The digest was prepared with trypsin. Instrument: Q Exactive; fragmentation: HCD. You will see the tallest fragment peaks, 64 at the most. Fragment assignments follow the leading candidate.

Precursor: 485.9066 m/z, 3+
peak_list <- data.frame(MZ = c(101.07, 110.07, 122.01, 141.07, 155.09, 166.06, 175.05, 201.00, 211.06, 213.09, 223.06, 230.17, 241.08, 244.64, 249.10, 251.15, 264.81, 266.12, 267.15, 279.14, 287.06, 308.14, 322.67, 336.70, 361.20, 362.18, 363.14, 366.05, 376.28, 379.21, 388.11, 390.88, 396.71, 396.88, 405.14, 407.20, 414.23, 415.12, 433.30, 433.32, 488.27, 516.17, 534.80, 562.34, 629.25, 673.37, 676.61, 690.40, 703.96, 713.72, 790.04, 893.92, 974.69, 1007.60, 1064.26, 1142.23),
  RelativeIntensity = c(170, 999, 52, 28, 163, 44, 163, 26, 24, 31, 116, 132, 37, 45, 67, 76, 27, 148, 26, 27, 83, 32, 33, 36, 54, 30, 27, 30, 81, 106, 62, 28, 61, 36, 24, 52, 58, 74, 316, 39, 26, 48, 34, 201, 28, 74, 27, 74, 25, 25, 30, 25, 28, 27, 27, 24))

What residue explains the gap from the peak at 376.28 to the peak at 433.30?
The peaks are 57.02 apart, matching glycine (G) with residue mass 57.02.

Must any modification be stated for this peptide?
Yes, namely methylthio (MMTS) blocking on C2 and a TMT 6/10/11-plex tag on K10.

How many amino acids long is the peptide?
It has 10 residues.

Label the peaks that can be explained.
m/z 376.28: y1
m/z 433.30: y2
m/z 562.34: y3
m/z 690.40: y4
m/z 414.23: y5²⁺
m/z 534.80: y7²⁺
m/z 388.11: b3
m/z 516.17: b4
m/z 629.25: b5
m/z 673.37: y4-NH3
m/z 336.70: y4-H2O²⁺
m/z 223.06: a2
m/z 251.15: internal LH
m/z 266.12: internal HQ
m/z 287.06: internal C(+45.99)H
m/z 379.21: internal HQL
m/z 415.12: internal C(+45.99)HQ
m/z 101.07: immonium Q
m/z 110.07: immonium H
m/z 230.17: intact tag

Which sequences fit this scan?
TC(+45.99)HQLHQEGK(+229.16)
Reliability: high
Not ruled out: -

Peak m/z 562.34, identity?
Peak at m/z 562.34, assigned y3: the last 3 residues (EGK), charge 1+.

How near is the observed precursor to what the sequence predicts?
The error is +1.3 ppm, given a calculated m/z of 485.9060.

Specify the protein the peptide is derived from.
NADP-dependent oxidoreductase domain-containing protein (LOC100353185, G1T7S1), residues 127 to 136.

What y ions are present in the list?
y1, y2, y3, y4, y5 and y7.